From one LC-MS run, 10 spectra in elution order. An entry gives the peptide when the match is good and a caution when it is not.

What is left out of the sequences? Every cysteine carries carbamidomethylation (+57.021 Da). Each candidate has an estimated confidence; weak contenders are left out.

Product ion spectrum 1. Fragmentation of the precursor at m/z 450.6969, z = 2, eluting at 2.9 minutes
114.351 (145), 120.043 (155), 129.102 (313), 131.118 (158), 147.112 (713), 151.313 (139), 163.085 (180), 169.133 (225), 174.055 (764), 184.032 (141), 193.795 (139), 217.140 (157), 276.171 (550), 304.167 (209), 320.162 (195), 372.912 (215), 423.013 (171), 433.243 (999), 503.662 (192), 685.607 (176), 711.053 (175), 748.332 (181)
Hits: unidentified

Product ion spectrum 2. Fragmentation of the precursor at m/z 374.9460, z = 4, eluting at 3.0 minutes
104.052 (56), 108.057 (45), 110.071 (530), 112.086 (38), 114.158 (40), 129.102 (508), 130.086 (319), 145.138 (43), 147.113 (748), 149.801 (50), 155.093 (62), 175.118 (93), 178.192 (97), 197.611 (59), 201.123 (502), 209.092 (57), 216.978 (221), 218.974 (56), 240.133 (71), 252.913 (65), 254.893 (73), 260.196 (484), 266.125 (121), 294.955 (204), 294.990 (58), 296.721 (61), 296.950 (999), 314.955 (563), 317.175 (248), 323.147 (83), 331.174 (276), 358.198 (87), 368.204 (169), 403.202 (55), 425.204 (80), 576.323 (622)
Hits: unidentified

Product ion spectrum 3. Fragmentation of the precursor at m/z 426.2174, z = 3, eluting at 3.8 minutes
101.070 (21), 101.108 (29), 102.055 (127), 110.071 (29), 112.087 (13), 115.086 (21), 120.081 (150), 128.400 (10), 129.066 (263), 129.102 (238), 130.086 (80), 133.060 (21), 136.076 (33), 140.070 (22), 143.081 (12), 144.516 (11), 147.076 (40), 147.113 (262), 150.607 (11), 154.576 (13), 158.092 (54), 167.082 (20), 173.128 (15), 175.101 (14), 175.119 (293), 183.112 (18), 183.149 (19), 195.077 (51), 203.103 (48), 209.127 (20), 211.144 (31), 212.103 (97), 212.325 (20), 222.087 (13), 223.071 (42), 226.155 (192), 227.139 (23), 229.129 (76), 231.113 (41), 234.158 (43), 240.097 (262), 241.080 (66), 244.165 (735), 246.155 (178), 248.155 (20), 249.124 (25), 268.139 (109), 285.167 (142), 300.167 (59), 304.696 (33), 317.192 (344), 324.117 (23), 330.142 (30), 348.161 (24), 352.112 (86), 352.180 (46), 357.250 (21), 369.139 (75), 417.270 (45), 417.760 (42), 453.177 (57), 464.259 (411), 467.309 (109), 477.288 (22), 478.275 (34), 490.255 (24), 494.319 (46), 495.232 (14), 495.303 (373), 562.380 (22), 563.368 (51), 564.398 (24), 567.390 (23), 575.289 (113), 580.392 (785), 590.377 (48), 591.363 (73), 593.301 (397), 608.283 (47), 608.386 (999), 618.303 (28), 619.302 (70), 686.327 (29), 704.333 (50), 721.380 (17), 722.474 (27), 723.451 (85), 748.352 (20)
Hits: no confident match

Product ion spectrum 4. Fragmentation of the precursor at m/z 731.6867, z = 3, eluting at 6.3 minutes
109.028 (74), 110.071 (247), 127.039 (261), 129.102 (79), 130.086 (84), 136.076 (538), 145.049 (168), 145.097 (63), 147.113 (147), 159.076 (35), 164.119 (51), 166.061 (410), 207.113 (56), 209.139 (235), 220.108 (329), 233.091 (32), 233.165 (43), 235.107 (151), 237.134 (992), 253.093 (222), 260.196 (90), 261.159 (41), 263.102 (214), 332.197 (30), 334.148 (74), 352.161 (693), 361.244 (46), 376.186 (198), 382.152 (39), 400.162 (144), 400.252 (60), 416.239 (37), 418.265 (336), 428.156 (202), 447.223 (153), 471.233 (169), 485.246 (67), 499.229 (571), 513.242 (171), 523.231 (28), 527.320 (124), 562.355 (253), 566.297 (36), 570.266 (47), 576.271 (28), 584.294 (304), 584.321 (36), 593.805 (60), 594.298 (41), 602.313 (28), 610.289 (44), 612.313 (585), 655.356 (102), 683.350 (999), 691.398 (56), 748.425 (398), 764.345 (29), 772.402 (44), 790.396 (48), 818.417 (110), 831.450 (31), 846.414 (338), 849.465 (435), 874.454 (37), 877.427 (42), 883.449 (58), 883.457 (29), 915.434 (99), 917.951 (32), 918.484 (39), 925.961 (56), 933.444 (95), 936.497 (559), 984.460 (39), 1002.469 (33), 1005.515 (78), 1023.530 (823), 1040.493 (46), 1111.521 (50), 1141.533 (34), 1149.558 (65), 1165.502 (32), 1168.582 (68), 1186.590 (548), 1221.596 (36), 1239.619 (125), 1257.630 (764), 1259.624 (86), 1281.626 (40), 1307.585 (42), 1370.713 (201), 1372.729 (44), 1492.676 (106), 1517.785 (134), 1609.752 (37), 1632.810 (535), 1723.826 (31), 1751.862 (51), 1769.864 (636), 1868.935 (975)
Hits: no reliable match

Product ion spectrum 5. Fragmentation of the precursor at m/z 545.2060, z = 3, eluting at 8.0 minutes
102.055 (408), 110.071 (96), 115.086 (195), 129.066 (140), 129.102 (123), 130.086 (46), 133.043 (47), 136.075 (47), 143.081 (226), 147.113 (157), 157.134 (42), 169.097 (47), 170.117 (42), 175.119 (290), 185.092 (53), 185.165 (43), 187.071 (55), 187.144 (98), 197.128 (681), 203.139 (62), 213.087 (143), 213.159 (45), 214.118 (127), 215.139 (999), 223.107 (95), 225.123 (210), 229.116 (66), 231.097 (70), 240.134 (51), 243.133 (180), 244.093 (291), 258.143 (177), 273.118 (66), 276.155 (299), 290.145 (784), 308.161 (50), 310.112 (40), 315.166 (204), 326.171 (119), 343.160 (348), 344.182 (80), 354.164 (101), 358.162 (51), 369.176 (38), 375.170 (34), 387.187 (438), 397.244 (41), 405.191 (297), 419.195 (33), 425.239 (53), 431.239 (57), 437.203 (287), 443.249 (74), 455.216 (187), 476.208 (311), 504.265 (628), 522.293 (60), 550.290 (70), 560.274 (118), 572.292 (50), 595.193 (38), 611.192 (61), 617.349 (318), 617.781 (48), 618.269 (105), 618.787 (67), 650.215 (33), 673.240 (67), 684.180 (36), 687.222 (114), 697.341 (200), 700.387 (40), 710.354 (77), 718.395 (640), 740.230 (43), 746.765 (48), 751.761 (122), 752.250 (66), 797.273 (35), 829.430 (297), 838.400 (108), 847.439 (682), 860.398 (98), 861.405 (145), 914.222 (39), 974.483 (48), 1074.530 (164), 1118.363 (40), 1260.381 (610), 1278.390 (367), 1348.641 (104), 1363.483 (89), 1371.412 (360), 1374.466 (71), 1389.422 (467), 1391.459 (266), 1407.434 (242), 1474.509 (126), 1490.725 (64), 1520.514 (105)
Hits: no confident match
Part of the spectrum fits: AAAALCTLYHEAGQR (3+), giving b2 143.081, y1 175.119, b3 214.118, y4 431.239, y6 697.341, y7 860.398, y9 1074.530

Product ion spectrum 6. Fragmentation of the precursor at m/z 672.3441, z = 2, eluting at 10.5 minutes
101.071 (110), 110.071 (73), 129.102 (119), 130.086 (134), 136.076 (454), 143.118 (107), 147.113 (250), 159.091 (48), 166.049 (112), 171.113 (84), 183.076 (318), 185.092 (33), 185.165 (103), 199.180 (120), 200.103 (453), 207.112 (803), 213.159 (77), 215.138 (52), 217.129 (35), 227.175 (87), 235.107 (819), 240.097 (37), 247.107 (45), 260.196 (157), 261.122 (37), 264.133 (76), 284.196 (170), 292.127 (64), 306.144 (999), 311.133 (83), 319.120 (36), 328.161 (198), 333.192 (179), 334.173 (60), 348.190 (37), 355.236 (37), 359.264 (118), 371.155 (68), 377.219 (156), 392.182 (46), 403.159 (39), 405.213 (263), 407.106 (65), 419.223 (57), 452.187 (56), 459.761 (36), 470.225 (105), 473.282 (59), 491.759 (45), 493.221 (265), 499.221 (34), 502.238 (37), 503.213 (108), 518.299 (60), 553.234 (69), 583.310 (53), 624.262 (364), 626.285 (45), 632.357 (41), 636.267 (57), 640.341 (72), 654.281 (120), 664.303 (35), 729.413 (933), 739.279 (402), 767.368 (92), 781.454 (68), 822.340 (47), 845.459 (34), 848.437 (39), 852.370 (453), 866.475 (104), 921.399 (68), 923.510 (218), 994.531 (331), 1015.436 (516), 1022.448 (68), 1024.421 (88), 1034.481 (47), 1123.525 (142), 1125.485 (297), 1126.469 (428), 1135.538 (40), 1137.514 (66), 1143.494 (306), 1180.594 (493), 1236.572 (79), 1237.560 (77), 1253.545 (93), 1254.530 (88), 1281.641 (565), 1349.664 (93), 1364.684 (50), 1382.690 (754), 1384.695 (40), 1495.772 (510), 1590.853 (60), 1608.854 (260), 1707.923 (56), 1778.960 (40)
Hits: not identified
Part of the spectrum fits: AYAVILTTGEAGHPSADVLK (3+), giving y1 147.113, b2 235.107, y2 260.196, b3 306.144, y3 359.264, b4 405.213, b5 518.299, y6 632.357, y7 729.413, y8 866.475, y10 994.531, y12 1180.594, y13 1281.641, y14 1382.690, y15 1495.772, y16 1608.854, y17 1707.923, y18 1778.960

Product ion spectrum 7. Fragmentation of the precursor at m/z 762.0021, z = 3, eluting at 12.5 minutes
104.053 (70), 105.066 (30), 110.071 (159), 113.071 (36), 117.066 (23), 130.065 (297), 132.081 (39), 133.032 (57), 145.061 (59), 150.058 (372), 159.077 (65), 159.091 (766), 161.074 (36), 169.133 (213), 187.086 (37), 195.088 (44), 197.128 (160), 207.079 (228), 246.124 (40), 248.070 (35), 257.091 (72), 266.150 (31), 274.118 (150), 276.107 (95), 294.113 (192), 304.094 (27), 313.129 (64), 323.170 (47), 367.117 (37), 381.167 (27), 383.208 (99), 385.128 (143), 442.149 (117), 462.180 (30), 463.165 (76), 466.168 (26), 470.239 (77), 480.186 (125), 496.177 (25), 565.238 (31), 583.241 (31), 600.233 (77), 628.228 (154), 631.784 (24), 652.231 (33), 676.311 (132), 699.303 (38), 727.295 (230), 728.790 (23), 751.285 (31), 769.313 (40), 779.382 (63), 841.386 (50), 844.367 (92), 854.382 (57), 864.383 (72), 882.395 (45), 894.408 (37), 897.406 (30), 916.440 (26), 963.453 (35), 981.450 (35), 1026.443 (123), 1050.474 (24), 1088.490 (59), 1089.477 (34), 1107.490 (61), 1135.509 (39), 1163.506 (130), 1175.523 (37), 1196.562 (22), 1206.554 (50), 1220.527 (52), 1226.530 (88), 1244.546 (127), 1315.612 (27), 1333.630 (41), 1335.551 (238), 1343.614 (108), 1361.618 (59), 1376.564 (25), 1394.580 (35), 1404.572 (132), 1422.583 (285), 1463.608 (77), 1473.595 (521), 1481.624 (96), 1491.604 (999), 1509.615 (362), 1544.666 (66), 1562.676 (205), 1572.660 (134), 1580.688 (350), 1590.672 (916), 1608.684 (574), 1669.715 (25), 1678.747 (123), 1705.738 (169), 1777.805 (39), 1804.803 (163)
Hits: unassigned

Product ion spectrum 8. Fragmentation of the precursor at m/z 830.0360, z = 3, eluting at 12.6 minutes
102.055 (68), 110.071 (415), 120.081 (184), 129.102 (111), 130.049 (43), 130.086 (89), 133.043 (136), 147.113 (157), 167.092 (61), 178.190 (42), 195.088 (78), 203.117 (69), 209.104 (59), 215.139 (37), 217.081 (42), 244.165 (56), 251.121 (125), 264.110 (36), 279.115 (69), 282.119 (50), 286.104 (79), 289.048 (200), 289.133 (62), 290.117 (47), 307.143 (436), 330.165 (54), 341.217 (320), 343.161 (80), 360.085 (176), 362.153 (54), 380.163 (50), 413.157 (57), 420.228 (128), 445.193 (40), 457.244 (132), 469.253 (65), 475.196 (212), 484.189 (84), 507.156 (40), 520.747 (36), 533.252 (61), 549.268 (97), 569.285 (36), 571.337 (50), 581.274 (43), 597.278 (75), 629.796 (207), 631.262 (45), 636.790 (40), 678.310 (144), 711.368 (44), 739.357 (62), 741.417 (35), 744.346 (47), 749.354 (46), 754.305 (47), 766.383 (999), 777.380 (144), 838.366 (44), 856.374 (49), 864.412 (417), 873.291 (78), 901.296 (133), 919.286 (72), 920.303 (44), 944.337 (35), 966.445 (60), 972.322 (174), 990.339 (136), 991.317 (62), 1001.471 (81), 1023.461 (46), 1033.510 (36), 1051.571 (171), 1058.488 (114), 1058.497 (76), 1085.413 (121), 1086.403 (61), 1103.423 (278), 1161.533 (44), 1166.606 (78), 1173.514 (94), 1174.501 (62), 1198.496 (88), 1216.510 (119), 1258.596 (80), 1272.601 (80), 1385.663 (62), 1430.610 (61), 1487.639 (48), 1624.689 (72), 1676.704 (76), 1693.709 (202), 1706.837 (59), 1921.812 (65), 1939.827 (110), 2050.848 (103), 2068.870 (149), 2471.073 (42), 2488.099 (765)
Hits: unassigned

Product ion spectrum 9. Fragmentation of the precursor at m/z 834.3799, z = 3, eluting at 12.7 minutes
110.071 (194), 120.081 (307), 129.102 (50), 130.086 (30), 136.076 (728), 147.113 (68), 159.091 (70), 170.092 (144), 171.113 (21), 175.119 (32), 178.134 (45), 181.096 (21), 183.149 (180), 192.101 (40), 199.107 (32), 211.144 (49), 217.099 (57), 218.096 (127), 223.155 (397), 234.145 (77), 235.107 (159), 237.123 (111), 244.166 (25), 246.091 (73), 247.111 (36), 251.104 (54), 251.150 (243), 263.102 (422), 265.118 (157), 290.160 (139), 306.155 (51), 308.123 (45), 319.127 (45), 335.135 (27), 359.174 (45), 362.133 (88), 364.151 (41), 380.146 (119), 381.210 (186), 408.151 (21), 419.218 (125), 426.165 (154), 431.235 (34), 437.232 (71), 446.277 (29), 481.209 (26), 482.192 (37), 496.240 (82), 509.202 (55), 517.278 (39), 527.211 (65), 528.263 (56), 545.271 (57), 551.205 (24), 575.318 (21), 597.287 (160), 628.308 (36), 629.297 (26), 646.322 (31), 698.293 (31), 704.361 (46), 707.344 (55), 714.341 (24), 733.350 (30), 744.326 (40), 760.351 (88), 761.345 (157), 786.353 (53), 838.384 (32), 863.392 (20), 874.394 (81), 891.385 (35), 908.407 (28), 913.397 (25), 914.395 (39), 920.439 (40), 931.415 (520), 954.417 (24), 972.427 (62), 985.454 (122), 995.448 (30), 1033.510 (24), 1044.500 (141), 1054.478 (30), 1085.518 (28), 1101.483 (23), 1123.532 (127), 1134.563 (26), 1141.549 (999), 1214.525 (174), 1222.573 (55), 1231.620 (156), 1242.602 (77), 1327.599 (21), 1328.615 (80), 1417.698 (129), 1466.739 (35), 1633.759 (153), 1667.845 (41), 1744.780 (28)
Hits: no reliable match

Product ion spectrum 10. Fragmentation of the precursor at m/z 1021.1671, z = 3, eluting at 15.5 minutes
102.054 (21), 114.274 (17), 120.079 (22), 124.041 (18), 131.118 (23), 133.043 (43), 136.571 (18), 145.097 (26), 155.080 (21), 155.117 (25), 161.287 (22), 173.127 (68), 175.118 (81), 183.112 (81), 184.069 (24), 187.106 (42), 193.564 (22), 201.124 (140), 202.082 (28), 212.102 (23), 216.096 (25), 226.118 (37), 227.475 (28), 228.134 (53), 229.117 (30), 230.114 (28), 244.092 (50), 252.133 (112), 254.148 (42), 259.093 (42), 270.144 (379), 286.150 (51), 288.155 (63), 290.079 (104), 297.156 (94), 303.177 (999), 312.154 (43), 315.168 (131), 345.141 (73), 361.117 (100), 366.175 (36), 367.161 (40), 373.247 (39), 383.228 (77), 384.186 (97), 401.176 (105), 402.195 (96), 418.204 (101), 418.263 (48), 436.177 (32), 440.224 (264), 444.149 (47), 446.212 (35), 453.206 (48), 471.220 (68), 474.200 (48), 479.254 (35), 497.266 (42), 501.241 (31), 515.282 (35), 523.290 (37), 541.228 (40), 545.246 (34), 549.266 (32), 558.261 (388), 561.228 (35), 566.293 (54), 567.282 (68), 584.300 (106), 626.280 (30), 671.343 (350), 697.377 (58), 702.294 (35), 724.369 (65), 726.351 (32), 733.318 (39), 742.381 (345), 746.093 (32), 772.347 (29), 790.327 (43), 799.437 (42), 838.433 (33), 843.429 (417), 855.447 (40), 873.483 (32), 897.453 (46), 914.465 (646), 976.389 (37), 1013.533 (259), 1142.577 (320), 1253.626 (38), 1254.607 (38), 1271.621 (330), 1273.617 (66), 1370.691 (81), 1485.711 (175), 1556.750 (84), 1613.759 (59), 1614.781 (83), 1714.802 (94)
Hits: no reliable match

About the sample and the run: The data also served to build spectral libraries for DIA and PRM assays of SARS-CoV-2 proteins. Proteolysis was carried out with trypsin. Acquisition was done on Orbitrap Fusion Lumos.